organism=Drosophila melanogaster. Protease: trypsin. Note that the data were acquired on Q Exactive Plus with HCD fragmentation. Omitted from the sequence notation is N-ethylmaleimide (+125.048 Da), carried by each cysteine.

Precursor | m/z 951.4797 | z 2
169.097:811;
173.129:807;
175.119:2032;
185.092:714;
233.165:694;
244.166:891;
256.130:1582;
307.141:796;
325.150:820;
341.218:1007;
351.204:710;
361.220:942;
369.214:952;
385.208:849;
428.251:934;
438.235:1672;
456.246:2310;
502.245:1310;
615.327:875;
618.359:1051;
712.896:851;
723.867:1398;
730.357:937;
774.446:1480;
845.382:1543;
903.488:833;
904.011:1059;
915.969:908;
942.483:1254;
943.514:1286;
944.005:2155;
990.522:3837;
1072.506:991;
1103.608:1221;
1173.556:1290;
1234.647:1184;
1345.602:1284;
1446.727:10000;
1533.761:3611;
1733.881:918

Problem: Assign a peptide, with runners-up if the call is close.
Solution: APSLSPDMISEGVSAVSVR (probable)

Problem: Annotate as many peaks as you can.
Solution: {"175.119": "y1 +R", "361.220": "y3 +SV", "618.359": "y6 +SAV", "774.446": "y8 +GV", "903.488": "y9 +E", "990.522": "y10 +S", "1103.608": "y11 +I", "1234.647": "y12 +M", "1446.727": "y14 +PD", "723.867": "y14^2", "1533.761": "y15 +S", "1733.881": "y17 +SL", "915.969": "y18^2 +P", "169.097": "b2 +AP", "256.130": "b3 +S", "369.214": "b4 +L", "456.246": "b5 +S", "351.204": "b4-18", "438.235": "b5-18", "341.218": "a4", "428.251": "a5", "942.483": "precursor-18^2", "185.092": "internal PS", "385.208": "internal PSLS"}

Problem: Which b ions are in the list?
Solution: b2, b3, b4 and b5.